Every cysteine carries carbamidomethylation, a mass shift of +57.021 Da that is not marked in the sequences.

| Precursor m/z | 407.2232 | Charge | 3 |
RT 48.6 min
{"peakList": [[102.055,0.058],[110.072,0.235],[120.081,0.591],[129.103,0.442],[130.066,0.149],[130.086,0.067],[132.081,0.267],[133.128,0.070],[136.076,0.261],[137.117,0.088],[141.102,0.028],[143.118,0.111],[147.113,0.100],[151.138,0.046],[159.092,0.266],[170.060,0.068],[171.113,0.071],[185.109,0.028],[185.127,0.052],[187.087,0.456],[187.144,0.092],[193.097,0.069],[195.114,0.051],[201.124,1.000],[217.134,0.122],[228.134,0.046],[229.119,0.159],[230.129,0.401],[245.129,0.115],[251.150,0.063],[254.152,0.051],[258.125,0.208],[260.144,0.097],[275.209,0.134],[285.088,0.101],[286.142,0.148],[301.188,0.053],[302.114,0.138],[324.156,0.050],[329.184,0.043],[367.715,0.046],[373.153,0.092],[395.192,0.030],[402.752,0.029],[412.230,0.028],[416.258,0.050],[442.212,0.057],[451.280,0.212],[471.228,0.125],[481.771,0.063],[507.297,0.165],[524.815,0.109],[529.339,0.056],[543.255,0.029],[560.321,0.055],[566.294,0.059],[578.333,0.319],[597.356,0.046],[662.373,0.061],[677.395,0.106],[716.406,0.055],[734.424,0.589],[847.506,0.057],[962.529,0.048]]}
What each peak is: 147.113 [y1], 275.209 [y2], 507.297 [y4], 254.152 [y4²⁺], 578.333 [y5], 677.395 [y6], 734.424 [y7], 367.715 [y7²⁺], 847.506 [y8], 962.529 [y9], 481.771 [y9²⁺], 258.125 [b2], 373.153 [b3], 543.255 [b5], 129.103 [y1-H2O], 130.086 [y1-NH3], 195.114 [y3-NH3²⁺], 560.321 [y5-H2O], 716.406 [y7-H2O], 566.294 [y10-NH3²⁺], 230.129 [a2], 228.134 [int(GVA)], 286.142 [int(DIG)], 329.184 [int(GVAT)], 159.092 [imm. W]
Likeliest peptide: AWDIGVATMKK
Certainty: 0.99
Modifications: none
Elemental formula: C55H90N14O15S
Precursor error: +3.8 ppm
Bond coverage: 8 of 10
Species: Homo sapiens
Neutral mass: 1218.648 Da
Order taken from the database: A1-W2, T8-M9

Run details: Species: Homo sapiens. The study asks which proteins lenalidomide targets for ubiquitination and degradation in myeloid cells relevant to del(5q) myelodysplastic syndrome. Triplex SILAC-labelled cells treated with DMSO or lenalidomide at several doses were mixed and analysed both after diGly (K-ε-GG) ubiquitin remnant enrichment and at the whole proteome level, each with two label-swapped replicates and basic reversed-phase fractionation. Experimental condition: extract: whole proteome; method: triplex SILAC (light/medium/heavy), basic reversed-phase fractionation, Q Exactive; silac mix: light DMSO, medium lenalidomide 1 uM, heavy lenalidomide 10 uM; fraction: 12. Enzyme used for proteolysis: trypsin. Fragmented using HCD.